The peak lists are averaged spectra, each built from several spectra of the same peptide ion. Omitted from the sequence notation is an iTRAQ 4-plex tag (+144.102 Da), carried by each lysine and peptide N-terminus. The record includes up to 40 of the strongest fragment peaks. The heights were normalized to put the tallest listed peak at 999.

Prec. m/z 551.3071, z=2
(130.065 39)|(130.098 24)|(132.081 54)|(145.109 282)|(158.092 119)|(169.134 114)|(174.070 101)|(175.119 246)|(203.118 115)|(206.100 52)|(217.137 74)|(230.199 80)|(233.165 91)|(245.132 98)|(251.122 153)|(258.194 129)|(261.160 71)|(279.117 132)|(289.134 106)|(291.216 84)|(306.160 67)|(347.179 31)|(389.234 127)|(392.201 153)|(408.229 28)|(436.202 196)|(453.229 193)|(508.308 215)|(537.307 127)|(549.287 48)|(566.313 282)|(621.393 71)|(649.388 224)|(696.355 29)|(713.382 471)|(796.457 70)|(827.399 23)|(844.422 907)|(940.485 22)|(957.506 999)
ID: LMFIFMR (prob. 99%)
Molecular formula: C50[13C]3H84N11[15N]O9S2
Calculated monoisotopic mass: 1100.5997 Da
Matched intensity: 70%
Interpreted peaks:
(130.065 39) <?>|(130.098 24) <?>|(132.081 54) <?>|(145.109 282) <cleaved tag>|(158.092 119) <y1-17>|(169.134 114) <?>|(174.070 101) <?>|(175.119 246) <y1>|(203.118 115) <?>|(206.100 52) <?>|(217.137 74) <?>|(230.199 80) <a1>|(233.165 91) <FI-28 internal>|(245.132 98) <?>|(251.122 153) <MF-28 internal>|(258.194 129) <b1>|(261.160 71) <FI internal>|(279.117 132) <MF internal>|(289.134 106) <y2-17>|(291.216 84) <?>|(306.160 67) <y2>|(347.179 31) <?>|(389.234 127) <b2>|(392.201 153) <MFI internal>|(408.229 28) <FIF internal>|(436.202 196) <y3-17>|(453.229 193) <y3>|(508.308 215) <a3>|(537.307 127) <?>|(549.287 48) <y4-17>|(566.313 282) <y4>|(621.393 71) <a4>|(649.388 224) <b4>|(696.355 29) <y5-17>|(713.382 471) <y5>|(796.457 70) <b5>|(827.399 23) <y6-17>|(844.422 907) <y6>|(940.485 22) <?>|(957.506 999) <?>

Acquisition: Sample origin: Plasmodium falciparum. Fragmentation mode: HCD.